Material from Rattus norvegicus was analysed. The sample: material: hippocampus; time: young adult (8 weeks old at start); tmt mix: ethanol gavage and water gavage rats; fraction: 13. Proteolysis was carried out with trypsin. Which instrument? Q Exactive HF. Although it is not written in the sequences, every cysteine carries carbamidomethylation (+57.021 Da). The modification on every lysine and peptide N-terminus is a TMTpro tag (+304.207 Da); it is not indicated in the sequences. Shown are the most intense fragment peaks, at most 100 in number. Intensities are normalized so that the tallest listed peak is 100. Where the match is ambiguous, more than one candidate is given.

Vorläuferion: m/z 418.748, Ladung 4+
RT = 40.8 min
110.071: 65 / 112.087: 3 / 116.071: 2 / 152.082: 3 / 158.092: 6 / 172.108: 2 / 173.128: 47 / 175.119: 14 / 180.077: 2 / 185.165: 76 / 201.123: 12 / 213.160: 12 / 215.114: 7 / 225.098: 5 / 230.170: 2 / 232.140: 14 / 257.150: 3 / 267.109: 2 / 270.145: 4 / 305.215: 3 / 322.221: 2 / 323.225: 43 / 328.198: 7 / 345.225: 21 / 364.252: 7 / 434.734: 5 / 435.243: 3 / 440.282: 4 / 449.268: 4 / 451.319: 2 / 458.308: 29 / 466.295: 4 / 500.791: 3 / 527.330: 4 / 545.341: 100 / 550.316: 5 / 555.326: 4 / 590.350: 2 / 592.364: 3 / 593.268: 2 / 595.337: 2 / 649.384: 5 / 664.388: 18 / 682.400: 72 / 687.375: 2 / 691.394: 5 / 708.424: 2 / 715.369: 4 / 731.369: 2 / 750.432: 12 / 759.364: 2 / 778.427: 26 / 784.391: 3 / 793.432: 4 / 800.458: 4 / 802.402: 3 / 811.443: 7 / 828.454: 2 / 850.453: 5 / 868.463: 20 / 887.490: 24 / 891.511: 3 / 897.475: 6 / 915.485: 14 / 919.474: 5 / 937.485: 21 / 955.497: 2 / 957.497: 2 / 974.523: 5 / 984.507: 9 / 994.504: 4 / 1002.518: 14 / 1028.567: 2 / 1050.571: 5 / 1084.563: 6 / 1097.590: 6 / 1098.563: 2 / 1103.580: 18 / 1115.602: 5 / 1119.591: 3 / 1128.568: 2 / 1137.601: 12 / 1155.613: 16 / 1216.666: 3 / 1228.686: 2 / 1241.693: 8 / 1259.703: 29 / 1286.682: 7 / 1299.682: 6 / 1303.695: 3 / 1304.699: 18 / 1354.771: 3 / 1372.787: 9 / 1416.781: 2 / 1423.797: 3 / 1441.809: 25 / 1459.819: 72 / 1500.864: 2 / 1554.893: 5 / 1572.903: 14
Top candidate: VISLSGEHSIIGR - confident
Chemical formula: C67[13C]7H127N19[15N]2O22
Calculated mass: 1670.9640 Da
Explained intensity: 45%
Cleavages seen: 10 of 12
Precursor neutral mass: 1670.963 Da
Order taken from the database: V1-I2, S3-L4
Annotated peaks:
  545.34 y5
  682.40 y6
  110.07 immonium H
  173.13 internal IS-CO
  458.31 y4
  937.49 y9-H2O
  345.23 y3
  868.46 y8
  1155.61 y11
  175.12 y1
  232.14 y2
  1137.60 y11-H2O
  201.12 internal IS
  215.11 y2-NH3
  811.44 y7
  328.20 y3-NH3
  158.09 y1-NH3
  225.10 internal HS
  1050.57 y10-H2O
  434.73 y8^2
  850.45 y8-H2O
  527.33 y5-H2O
  793.43 y7-H2O
  305.22 intact tag
  112.09 immonium R-NH3
  267.11 internal EH
  955.50 y9